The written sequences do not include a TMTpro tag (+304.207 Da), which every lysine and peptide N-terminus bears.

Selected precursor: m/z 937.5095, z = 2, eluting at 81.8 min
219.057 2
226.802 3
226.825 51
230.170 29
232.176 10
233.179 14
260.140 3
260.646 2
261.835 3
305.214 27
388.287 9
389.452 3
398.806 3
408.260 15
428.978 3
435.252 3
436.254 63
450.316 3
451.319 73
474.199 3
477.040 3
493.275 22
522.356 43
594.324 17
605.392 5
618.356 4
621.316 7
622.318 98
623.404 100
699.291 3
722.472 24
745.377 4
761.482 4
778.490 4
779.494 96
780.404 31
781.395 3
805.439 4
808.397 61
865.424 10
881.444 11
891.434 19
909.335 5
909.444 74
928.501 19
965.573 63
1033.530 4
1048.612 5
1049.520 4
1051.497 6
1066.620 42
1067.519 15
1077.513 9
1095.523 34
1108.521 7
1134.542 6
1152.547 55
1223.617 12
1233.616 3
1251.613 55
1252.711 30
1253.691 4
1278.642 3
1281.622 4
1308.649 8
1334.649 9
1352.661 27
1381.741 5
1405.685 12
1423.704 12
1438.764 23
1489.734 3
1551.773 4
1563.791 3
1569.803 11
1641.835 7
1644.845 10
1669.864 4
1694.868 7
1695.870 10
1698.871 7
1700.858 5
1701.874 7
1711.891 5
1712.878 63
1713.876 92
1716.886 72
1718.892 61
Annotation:
451.319	y1 +K
522.356	y2 +A
623.404	y3 +T
722.472	y4 +V
779.494	y5 +G
965.573	y6 +W
1066.620	y7 +T
1252.711	y8 +W
1381.741	y9 +E
1438.764	y10 +G
436.254	b1 +M
493.275	b2 +G
622.318	b3 +E
808.397	b4 +W
909.444	b5 +T
1095.523	b6 +W
1152.547	b7 +G
1251.613	b8 +V
1352.661	b9 +T
1423.704	b10 +A
605.392	y3-H2O
761.482	y5-H2O
1048.612	y7-H2O
891.434	b5-H2O
1077.513	b6-H2O
1134.542	b7-H2O
1334.649	b9-H2O
1405.685	b10-H2O
408.260	a1
594.324	a3
780.404	a4
881.444	a5
1223.617	a8
928.501	precursor-H2O^2
474.199	GEWT internal
305.214	whole tag
Top hit: MGEWTWGVTAK
Certainty: almost certain
Close rivals: -
Modified residues: only the fixed ones
Elemental formula: C74[13C]14H134N16[15N]4O22S
Precursor mass error: -0.5 ppm
Bond coverage: 10 of 10
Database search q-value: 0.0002
Protein match: Major outer membrane protein (Bd0427, Q6MQN4)
Organism: Bdellovibrio bacteriovorus
Residues the ladder does not order: none

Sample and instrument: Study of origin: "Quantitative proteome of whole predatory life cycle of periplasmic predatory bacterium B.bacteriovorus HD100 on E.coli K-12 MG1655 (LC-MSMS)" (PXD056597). Sample: Bdellovibrio bacteriovorus HD100. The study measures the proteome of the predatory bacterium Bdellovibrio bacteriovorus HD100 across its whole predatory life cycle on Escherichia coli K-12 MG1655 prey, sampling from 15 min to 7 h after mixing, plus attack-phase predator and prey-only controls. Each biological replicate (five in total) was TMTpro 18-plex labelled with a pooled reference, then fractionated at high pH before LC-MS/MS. Recorded for this sample: strain: HD100 and K-12 MG1655; material: cell pellet; genotype: wild type; medium: Ca/HEPES buffer. Digest: trypsin. The instrument was Orbitrap Fusion Lumos.